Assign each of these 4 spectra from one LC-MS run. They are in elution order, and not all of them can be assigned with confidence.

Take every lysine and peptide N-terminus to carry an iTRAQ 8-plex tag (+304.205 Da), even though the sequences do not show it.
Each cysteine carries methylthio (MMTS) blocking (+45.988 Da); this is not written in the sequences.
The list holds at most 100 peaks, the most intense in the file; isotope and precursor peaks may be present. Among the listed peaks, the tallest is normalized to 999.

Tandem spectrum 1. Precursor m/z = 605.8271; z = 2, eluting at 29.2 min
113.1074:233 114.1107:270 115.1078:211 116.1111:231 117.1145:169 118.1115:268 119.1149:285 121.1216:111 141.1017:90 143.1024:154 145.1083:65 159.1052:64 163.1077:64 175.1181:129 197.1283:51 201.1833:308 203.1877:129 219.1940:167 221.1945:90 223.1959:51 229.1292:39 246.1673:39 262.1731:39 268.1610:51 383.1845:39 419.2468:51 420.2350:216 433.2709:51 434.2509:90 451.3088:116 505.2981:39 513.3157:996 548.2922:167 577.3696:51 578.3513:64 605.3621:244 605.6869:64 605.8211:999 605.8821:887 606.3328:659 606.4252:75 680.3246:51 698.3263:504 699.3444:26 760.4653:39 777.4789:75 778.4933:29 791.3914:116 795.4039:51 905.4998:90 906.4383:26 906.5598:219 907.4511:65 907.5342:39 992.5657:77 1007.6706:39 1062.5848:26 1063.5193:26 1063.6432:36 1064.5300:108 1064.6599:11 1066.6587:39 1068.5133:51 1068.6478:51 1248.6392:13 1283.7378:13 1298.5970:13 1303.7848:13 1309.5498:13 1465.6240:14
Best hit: DYDPVAAR - 55%
Peak assignments:
m/z 113.1074: reporter
m/z 114.1107: reporter
m/z 115.1078: reporter
m/z 116.1111: reporter
m/z 117.1145: reporter
m/z 118.1115: reporter
m/z 119.1149: reporter
m/z 121.1216: reporter
m/z 175.1181: y1
m/z 229.1292: y2-NH3
m/z 420.2350: b1
m/z 513.3157: y5
m/z 605.8211: precursor(2+)
m/z 680.3246: b3-H2O
m/z 698.3263: b3
m/z 791.3914: y7

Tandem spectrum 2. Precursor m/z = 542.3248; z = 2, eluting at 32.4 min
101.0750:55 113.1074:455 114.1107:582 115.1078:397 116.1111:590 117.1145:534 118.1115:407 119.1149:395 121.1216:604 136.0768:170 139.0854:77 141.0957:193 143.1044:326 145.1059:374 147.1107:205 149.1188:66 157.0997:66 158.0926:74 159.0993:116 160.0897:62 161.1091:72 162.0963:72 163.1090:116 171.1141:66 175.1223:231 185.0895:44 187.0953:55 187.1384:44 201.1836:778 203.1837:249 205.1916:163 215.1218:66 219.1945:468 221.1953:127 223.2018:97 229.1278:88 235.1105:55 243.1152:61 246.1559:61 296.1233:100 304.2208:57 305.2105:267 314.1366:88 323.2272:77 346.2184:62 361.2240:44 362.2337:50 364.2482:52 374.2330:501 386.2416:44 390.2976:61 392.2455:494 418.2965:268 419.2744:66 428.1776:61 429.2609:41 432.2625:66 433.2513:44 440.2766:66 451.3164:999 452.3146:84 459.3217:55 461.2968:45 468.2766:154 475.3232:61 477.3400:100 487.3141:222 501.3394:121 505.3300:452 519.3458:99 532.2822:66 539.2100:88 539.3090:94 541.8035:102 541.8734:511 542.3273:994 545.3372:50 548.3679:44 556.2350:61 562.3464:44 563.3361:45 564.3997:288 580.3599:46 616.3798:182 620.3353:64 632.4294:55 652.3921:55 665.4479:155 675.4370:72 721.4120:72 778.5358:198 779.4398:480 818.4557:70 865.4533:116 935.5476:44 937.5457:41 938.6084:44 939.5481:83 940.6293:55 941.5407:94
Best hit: YAISVAR - 90%
Peak assignments:
m/z 113.1074: reporter
m/z 114.1107: reporter
m/z 115.1078: reporter
m/z 116.1111: reporter
m/z 117.1145: reporter
m/z 118.1115: reporter
m/z 119.1149: reporter
m/z 121.1216: reporter
m/z 136.0768: imm(Y)
m/z 158.0926: y1-NH3
m/z 175.1223: y1
m/z 229.1278: y2-NH3
m/z 246.1559: y2
m/z 305.2105: cleaved tag
m/z 432.2625: y4
m/z 440.2766: a1
m/z 468.2766: b1
m/z 539.3090: b2
m/z 542.3273: precursor(2+)
m/z 545.3372: y5
m/z 616.3798: y6
m/z 652.3921: b3
m/z 721.4120: b4-H2O

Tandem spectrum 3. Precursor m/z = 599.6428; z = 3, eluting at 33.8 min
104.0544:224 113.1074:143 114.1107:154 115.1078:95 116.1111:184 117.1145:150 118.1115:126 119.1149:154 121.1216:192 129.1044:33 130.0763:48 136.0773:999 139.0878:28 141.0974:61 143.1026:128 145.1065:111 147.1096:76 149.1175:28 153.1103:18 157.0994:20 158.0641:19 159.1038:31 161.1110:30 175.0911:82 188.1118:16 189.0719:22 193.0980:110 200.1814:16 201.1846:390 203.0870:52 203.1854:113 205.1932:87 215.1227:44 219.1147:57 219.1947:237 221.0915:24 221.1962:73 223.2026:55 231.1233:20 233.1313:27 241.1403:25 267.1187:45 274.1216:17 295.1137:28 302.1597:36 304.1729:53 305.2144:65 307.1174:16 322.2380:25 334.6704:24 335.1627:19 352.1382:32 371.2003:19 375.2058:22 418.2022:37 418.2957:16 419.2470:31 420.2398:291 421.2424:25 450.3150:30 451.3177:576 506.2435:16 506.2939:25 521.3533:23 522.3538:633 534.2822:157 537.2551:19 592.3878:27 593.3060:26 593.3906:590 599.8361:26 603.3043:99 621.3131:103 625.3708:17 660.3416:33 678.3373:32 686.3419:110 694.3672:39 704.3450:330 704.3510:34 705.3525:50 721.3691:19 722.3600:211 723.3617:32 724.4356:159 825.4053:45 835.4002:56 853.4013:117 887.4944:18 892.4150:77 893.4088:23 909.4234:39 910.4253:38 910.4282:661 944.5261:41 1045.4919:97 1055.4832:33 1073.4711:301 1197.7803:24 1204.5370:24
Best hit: DNSTMGYMAAK - 99%
Peak assignments:
m/z 104.0544: imm(M)
m/z 113.1074: reporter
m/z 114.1107: reporter
m/z 115.1078: reporter
m/z 116.1111: reporter
m/z 117.1145: reporter
m/z 118.1115: reporter
m/z 119.1149: reporter
m/z 121.1216: reporter
m/z 136.0773: imm(Y)
m/z 193.0980: internal GY-CO
m/z 221.0915: internal GY
m/z 274.1216: internal MAA
m/z 305.2144: cleaved tag
m/z 420.2398: b1
m/z 421.2424: b1 13C
m/z 451.3177: y1
m/z 522.3538: y2
m/z 534.2822: b2
m/z 593.3906: y3
m/z 603.3043: b3-H2O
m/z 621.3131: b3
m/z 694.3672: a4
m/z 704.3510: b4-H2O
m/z 722.3600: b4
m/z 723.3617: b4 13C
m/z 724.4356: y4
m/z 825.4053: a5
m/z 835.4002: b5-H2O
m/z 853.4013: b5
m/z 887.4944: y5
m/z 892.4150: b6-H2O
m/z 910.4282: b6
m/z 944.5261: y6
m/z 1055.4832: b7-H2O
m/z 1204.5370: b8

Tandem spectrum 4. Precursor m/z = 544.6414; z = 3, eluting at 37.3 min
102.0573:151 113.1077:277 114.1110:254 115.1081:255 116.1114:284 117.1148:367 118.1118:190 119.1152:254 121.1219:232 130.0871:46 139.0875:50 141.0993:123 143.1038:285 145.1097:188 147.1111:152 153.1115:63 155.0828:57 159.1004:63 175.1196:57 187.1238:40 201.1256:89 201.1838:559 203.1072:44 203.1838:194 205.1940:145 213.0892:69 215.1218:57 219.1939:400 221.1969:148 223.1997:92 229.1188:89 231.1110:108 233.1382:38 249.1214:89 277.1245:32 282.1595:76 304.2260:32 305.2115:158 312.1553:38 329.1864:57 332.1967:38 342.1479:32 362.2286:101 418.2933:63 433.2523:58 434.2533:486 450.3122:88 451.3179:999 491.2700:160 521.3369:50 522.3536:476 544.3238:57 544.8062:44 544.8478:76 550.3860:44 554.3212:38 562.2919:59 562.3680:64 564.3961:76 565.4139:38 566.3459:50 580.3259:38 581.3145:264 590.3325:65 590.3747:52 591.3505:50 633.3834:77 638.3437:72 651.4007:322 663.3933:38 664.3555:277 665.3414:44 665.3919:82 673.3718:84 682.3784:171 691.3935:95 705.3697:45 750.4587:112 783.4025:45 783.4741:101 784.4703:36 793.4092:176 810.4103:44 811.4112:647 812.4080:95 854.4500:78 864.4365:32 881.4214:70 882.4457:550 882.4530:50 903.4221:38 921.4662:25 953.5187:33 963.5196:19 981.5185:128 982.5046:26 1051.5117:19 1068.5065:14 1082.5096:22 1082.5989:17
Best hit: EFTEAVEAK - 99%
Peak assignments:
m/z 113.1077: reporter
m/z 114.1110: reporter
m/z 115.1081: reporter
m/z 116.1114: reporter
m/z 117.1148: reporter
m/z 118.1118: reporter
m/z 119.1152: reporter
m/z 121.1219: reporter
m/z 305.2115: cleaved tag
m/z 434.2533: b1
m/z 451.3179: y1
m/z 522.3536: y2
m/z 581.3145: b2
m/z 633.3834: y3-H2O
m/z 651.4007: y3
m/z 664.3555: b3-H2O
m/z 682.3784: b3
m/z 750.4587: y4
m/z 793.4092: b4-H2O
m/z 811.4112: b4
m/z 812.4080: b4 13C
m/z 854.4500: a5
m/z 864.4365: b5-H2O
m/z 882.4530: b5
m/z 953.5187: a6
m/z 963.5196: b6-H2O
m/z 981.5185: b6

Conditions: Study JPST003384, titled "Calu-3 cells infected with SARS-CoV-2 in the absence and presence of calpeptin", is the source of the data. The material is from Homo sapiens. Conditions of this sample: strain: Calu-3; material: cells. Peptides were generated by digestion with trypsin. The experiment used TripleTOF 5600 as its mass spectrometer.